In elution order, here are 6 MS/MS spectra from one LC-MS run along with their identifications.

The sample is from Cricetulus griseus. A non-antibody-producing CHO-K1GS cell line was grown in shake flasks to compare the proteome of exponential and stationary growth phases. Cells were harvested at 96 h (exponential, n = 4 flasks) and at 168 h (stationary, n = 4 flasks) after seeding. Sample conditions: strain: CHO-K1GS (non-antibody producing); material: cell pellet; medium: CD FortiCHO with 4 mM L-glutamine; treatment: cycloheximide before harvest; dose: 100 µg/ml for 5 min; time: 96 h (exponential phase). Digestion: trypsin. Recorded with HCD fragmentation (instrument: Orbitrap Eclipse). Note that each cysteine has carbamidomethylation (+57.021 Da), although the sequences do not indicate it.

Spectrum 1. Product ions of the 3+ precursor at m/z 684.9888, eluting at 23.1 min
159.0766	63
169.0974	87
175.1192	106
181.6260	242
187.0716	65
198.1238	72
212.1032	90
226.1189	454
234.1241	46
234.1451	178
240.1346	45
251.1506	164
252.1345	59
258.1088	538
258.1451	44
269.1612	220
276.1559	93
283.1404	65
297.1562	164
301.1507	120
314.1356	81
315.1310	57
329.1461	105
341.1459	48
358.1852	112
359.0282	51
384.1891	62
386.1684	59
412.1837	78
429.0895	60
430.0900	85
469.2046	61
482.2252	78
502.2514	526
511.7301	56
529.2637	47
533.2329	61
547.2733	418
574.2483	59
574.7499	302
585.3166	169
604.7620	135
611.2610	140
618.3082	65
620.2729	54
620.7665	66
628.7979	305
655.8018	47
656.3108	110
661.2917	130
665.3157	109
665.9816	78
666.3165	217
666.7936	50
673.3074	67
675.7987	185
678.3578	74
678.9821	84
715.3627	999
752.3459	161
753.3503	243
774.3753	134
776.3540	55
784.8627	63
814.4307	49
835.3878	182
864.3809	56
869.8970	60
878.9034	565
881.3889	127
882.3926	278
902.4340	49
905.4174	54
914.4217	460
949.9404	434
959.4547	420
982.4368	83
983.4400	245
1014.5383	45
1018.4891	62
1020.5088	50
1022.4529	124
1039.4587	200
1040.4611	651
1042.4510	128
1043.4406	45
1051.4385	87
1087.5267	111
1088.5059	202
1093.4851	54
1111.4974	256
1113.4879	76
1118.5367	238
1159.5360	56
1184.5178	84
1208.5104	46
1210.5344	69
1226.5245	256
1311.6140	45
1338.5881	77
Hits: {"GPAASTQESHGDTVPAPTDSK": 0.99}
PTMs: none | Error: +2.4 ppm | Order not shown by the fragments: Q7-E8, S9-H10, G11-T13, P17-D19, S20-K21
Annotated peaks: {"a3": 198.1238, "b3": 226.1189, "y2": 234.1451, "internal PAA": 240.1346, "a4": 269.1612, "b4": 297.1562, "internal PTD": 314.1356, "y7²⁺": 358.1852, "b5": 384.1891, "internal PAPTD": 482.2252, "y5-H2O": 529.2637, "y5": 547.2733, "b13-H2O²⁺": 611.2610, "y6": 618.3082, "y13²⁺": 656.3108, "b14-NH3²⁺": 661.2917, "y20³⁺": 665.9816, "precursor-H2O³⁺": 678.9821, "y7": 715.3627, "y15-NH3²⁺": 776.3540, "y15²⁺": 784.8627, "y8": 814.4307, "y16²⁺": 835.3878, "y17-H2O²⁺": 869.8970, "y17²⁺": 878.9034, "y18-H2O²⁺": 905.4174, "y18²⁺": 914.4217, "y19²⁺": 949.9404, "y11": 1087.5267, "y13": 1311.6140, "b14": 1338.5881}
Another precursor seems to contribute: AADAGTESYPEEK, 2+, precursor 684.30. Ions: b3 258.1088, y2 276.1559, b4 329.1461, b5 386.1684, y4 502.2514, y5 665.3157, y6 752.3459, y7 881.3889, y8 982.4368, y9 1039.4587

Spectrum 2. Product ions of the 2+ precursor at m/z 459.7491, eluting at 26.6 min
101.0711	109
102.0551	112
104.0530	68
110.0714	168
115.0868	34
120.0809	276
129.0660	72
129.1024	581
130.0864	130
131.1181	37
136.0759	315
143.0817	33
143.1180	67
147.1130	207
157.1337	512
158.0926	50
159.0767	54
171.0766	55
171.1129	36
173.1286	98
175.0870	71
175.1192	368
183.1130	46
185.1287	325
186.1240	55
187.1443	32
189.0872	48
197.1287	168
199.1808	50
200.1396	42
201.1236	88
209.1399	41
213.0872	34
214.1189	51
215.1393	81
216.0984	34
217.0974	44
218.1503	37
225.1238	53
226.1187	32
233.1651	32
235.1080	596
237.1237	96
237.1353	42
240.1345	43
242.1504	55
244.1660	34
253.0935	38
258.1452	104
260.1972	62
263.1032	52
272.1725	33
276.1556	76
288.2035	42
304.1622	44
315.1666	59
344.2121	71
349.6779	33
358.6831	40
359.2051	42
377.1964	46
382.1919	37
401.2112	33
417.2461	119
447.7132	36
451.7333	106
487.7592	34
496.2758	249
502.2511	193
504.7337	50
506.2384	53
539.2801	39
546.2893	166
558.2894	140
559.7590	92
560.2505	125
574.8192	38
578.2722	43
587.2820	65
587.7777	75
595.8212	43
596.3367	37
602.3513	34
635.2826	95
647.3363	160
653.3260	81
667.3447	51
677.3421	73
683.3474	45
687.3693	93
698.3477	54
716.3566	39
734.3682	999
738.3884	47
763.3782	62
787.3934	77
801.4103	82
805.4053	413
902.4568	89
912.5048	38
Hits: {"LASTELER": 0.99}
PTMs: none | Error: +2.0 ppm | Order not shown by the fragments: none
Annotated peaks: {"Imm-E": 102.0551, "a2": 157.1337, "y1-NH3": 158.0926, "y1": 175.1192, "b2": 185.1287, "a3": 244.1660, "y2": 304.1622, "y5-H2O²⁺": 315.1666, "y6-H2O²⁺": 358.6831, "y3": 417.2461, "b5": 502.2511, "y4": 546.2893, "y5": 647.3363, "y6-H2O": 716.3566, "y6": 734.3682, "y7-H2O": 787.3934, "y7": 805.4053}

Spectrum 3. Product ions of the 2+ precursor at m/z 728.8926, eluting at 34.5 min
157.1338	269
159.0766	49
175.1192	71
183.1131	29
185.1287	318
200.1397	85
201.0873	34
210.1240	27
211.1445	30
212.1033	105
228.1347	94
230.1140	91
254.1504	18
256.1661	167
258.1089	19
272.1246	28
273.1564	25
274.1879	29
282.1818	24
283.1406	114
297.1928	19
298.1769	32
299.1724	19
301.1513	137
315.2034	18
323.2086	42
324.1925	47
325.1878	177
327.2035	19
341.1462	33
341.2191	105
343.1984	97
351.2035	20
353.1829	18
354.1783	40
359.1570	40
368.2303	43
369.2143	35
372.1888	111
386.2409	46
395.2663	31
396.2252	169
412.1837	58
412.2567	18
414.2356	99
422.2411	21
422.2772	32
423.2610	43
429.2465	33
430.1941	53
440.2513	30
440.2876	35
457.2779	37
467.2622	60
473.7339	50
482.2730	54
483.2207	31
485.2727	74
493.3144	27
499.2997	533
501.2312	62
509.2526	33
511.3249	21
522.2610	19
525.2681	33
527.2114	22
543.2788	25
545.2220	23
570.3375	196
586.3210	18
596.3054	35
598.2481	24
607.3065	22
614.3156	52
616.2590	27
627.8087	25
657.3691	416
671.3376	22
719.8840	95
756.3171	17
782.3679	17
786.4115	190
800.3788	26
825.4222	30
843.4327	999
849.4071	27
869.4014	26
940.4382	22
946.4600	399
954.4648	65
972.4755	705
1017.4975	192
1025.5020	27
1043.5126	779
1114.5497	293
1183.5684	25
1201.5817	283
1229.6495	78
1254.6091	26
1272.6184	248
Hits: {"QVLVAPGNAGTASSGK": 0.90}
PTMs: none | Error: +1.7 ppm | Order not shown by the fragments: Q1-V2, G7-A9, G10-K16
Annotated peaks: {"a2": 200.1397, "b2-H2O": 210.1240, "b2": 228.1347, "y3-H2O": 273.1564, "b3-H2O": 323.2086, "b3-NH3": 324.1925, "b3": 341.2191, "b4-H2O": 422.2772, "b4-NH3": 423.2610, "b4": 440.2876, "y11²⁺": 473.7339, "b5-H2O": 493.3144, "y12²⁺": 509.2526, "b5": 511.3249, "y7": 607.3065, "precursor-H2O²⁺": 719.8840, "y10": 849.4071, "y11": 946.4600, "y12": 1017.4975, "y14": 1229.6495}
Another precursor seems to contribute: AIASAAEGESAPQVR, 2+, precursor 728.87. Ions: y1 175.1192, b2 185.1287, b3 256.1661, y2 274.1879, b4 343.1984, b5 414.2356, b6 485.2727, y4 499.2997, y5 570.3375, b7 614.3156, y6 657.3691, b8 671.3376, y7 786.4115, b9 800.3788, y8 843.4327, y9 972.4755, y10 1043.5126, y11 1114.5497, b13 1183.5684, y12 1201.5817, y13 1272.6184

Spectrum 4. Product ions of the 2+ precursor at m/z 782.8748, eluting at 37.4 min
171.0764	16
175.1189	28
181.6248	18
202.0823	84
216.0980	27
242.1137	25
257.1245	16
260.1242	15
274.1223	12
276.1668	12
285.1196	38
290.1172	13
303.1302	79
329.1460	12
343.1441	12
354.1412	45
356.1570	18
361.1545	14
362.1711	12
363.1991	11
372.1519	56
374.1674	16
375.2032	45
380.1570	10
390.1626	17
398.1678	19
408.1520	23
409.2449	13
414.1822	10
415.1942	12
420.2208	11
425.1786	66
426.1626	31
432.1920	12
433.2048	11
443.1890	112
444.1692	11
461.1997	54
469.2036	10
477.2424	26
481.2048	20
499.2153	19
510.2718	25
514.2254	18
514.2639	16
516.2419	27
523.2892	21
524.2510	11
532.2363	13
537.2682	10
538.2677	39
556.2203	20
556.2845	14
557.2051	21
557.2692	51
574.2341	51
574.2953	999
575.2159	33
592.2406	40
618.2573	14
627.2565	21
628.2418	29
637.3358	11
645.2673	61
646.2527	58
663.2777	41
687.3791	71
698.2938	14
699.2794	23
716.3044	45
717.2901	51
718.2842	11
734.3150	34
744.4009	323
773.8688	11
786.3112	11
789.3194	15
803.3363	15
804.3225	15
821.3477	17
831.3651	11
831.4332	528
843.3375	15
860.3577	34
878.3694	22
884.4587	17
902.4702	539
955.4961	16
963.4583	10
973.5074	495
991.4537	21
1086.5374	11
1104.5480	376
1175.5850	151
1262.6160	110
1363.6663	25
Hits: {"SNTSAMAASGIPGGSTR": 0.99}
PTMs: none | Error: +2.5 ppm | Order not shown by the fragments: S1-N2
Annotated peaks: {"y1": 175.1189, "b2": 202.0823, "internal NT": 216.0980, "internal TSA-H2O": 242.1137, "internal TSA": 260.1242, "internal AMA": 274.1223, "y2": 276.1668, "b3-H2O": 285.1196, "internal SAM": 290.1172, "b3": 303.1302, "internal SAMA": 361.1545, "y3": 363.1991, "b4-H2O": 372.1519, "internal NTSA": 374.1674, "b4": 390.1626, "y4": 420.2208, "a5": 433.2048, "b5-H2O": 443.1890, "b5-NH3": 444.1692, "b5": 461.1997, "y5": 477.2424, "y6-H2O": 556.2845, "y6-NH3": 557.2692, "b6-H2O": 574.2341, "y6": 574.2953, "b6-NH3": 575.2159, "b6": 592.2406, "b7-H2O": 645.2673, "b7-NH3": 646.2527, "b7": 663.2777, "y7": 687.3791, "b8-H2O": 716.3044, "b8-NH3": 717.2901, "b8": 734.3150, "y8": 744.4009, "precursor-H2O²⁺": 773.8688, "b9-H2O": 803.3363, "b9-NH3": 804.3225, "b9": 821.3477, "y9": 831.4332, "b10-H2O": 860.3577, "b10": 878.3694, "y10-H2O": 884.4587, "y10": 902.4702, "y11-H2O": 955.4961, "a11": 963.4583, "y11": 973.5074, "b11": 991.4537, "y12-H2O": 1086.5374, "y12": 1104.5480, "y13": 1175.5850, "y14": 1262.6160, "y15": 1363.6663}

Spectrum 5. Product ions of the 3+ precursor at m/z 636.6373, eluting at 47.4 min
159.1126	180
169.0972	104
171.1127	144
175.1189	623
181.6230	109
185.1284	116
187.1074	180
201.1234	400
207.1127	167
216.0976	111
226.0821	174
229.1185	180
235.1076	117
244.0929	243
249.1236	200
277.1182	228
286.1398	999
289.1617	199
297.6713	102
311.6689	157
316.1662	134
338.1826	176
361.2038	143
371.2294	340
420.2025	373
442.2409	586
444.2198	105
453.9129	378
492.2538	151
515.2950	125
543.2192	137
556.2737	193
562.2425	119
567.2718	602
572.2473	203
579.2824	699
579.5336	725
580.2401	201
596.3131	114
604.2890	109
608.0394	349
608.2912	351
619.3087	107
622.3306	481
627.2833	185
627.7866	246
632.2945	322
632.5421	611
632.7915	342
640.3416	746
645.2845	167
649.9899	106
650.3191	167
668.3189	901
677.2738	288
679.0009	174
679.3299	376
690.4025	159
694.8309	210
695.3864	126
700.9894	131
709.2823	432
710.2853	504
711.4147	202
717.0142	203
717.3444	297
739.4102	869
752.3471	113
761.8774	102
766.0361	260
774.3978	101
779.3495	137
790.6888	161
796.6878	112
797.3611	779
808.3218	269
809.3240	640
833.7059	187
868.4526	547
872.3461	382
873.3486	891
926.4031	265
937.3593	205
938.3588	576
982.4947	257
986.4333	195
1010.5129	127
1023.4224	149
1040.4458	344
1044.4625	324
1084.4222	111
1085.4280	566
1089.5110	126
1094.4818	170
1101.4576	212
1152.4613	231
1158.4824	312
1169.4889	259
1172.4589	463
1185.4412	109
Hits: {"ARVDPTVENEETFMNR": 0.99}
PTMs: none | Error: +3.0 ppm | Order not shown by the fragments: A1-D4, P5-T6
Annotated peaks: {"y1": 175.1189, "y2": 289.1617, "b6-H2O²⁺": 311.6689, "b7-H2O²⁺": 361.2038, "y3": 420.2025, "b4": 442.2409, "b10²⁺": 556.2737, "y4": 567.2718, "b6-H2O": 622.3306, "b6": 640.3416, "y5": 668.3189, "a7": 711.4147, "b7": 739.4102, "y6-H2O": 779.3495, "y6": 797.3611, "b8": 868.4526, "y7": 926.4031, "b9": 982.4947, "y8-NH3": 1023.4224, "y8": 1040.4458, "y9-NH3": 1152.4613, "y9": 1169.4889}
Another precursor seems to contribute: VSFEMDEEER, 2+, precursor 635.77. Ions: b2 187.1074, y4 562.2425, y5 677.2738, b6 709.2823, y7 937.3593, y8 1084.4222

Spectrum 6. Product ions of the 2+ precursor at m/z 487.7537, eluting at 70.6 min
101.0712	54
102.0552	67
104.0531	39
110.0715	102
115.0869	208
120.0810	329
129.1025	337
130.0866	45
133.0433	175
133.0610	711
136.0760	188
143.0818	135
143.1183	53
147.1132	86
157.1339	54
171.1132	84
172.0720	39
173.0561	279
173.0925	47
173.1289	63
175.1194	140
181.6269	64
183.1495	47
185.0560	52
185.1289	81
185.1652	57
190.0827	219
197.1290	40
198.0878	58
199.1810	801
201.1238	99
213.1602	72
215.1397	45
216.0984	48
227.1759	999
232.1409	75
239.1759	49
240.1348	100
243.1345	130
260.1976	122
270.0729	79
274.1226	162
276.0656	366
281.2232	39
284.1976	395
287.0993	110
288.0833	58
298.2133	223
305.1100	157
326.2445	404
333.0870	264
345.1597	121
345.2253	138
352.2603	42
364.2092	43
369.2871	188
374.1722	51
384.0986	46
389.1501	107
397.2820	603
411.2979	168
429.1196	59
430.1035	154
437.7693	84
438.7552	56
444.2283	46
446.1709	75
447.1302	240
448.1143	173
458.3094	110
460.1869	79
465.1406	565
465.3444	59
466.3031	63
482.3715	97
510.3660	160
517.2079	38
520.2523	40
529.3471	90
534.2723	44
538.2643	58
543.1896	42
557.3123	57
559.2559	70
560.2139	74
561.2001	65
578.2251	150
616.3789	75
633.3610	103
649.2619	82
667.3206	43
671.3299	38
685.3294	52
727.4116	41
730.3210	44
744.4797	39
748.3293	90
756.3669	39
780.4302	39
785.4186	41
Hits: {"ILVALCDGN": 0.99}
PTMs: only the fixed ones | Error: +2.6 ppm | Order not shown by the fragments: none
Annotated peaks: {"Imm-C(cam)": 133.0433, "y1": 133.0610, "internal VA-CO": 143.1183, "internal AL-CO": 157.1339, "internal VA": 171.1132, "y2-H2O": 172.0720, "y2-NH3": 173.0561, "internal AL": 185.1289, "internal LV-CO": 185.1652, "y2": 190.0827, "a2": 199.1810, "internal LV": 213.1602, "b2": 227.1759, "internal LC": 274.1226, "internal CD": 276.0656, "internal LVA": 284.1976, "y3-H2O": 287.0993, "y3-NH3": 288.0833, "y3": 305.1100, "b3": 326.2445, "internal CDG": 333.0870, "internal ALC": 345.1597, "a4": 369.2871, "internal LCD": 389.1501, "b4": 397.2820, "internal VALC": 444.2283, "internal LCDG": 446.1709, "y4-H2O": 447.1302, "y4-NH3": 448.1143, "internal ALCD": 460.1869, "y4": 465.1406, "a5": 482.3715, "b5": 510.3660, "y5-H2O": 560.2139, "y5-NH3": 561.2001, "y5": 578.2251, "y6": 649.2619, "y7-H2O": 730.3210, "y7": 748.3293, "b7": 785.4186}